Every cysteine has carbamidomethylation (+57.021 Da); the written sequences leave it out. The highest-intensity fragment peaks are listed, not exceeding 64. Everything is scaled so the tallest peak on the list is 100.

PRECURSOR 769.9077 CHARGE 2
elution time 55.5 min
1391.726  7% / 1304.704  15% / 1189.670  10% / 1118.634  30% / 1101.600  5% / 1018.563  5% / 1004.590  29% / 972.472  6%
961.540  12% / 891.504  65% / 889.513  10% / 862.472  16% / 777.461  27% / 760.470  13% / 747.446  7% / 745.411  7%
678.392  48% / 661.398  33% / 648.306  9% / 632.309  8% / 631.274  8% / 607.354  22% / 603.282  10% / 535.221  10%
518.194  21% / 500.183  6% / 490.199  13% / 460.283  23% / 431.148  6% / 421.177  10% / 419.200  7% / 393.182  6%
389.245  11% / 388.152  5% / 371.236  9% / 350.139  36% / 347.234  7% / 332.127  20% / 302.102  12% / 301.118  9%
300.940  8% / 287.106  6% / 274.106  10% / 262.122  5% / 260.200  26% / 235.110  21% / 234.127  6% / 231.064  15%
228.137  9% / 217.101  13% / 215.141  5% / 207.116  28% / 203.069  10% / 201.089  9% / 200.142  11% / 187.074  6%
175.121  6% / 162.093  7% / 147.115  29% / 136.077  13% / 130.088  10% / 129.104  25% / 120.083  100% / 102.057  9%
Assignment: FSDANLNVAFAEIK
ID confidence: 99%
Close rivals: none in contention
Modified residues: none; Error: +15.1 ppm; Intensity explained: 76%; Observed mass: 1537.801 Da
Fragment ions: immonium F at 120.083, y8 at 891.504, y6 at 678.392, b3 at 350.139, y10 at 1118.634, y1 at 147.115, y9 at 1004.590, a2 at 207.116, y7 at 777.461, y2 at 260.200, y1-18 at 129.104, y4 at 460.283, y5 at 607.354, b2 at 235.110, b5-17 at 518.194, b3-18 at 332.127, y12 at 1304.704, b2-18 at 217.101, int(NL-28) at 200.142, y3 at 389.245, y11 at 1189.670, b5 at 535.221, int(SD) at 203.069, y1-17 at 130.088, b4 at 421.177, int(SDA) at 274.106, int(AE) at 201.089, int(DAN) at 301.118, immonium E at 102.057, int(NL) at 228.137, b6 at 648.306, y3-18 at 371.236, b6-17 at 631.274, int(AFAE) at 419.200, y13 at 1391.726, a4 at 393.182, int(DA) at 187.074, int(SDAN) at 388.152, y10-17 at 1101.600

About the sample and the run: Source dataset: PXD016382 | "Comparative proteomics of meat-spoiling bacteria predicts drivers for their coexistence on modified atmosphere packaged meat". Conditions of this sample: material: bacterial cells; medium: meat simulation medium; time: exponential growth phase. The protein sample was treated with trypsin for digestion. Fragmentation: HCD; instrument: Q Exactive HF-X.